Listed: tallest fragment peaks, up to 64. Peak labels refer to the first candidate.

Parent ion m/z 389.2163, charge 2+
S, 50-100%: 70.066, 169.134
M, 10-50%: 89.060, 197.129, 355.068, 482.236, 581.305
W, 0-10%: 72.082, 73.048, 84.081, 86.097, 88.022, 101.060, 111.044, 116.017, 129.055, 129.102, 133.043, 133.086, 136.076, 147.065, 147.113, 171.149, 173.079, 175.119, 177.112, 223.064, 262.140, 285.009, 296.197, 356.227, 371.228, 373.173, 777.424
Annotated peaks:
70.066	P immonium
72.082	V immonium
136.076	Y immonium
169.134	a2
175.119	y1
197.129	b2
296.197	b3
482.236	y4
581.305	y5
777.424	p
Candidates: {"PVVGSYR": "tentative"}

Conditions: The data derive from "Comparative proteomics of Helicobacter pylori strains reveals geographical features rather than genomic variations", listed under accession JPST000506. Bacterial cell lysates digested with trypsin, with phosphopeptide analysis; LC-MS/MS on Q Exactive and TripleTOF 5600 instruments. Experimental condition: organism: Helicobacter pylori. Proteolytic enzyme: trypsin.